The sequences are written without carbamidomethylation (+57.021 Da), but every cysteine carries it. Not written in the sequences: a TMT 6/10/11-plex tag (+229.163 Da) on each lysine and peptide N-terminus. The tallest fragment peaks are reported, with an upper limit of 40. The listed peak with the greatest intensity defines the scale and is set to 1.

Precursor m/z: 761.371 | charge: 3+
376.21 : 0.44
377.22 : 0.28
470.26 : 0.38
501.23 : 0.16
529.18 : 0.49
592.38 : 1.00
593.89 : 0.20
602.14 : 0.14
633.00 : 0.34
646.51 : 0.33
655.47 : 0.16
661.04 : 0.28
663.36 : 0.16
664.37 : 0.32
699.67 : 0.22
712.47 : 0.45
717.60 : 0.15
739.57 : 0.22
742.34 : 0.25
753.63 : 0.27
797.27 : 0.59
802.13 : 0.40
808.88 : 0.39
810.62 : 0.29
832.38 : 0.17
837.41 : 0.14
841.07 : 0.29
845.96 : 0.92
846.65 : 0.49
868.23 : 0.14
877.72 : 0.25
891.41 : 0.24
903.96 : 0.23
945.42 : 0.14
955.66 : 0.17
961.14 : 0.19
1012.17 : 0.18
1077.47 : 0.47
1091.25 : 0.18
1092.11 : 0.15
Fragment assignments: no assignments
Sequence: unidentified
Observed mass: 2281.091 Da

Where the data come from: Source organism: Homo sapiens. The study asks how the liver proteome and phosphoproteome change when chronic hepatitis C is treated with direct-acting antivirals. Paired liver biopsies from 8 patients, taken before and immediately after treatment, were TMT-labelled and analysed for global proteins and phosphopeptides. Experimental condition: material: liver biopsy; clinical group: chronic hepatitis C virus infection; treatment: before and after direct-acting antiviral therapy mixed in TMT plex. The peptides were measured on Orbitrap Fusion. MS2 resolution: low (0.5 m/z tolerance).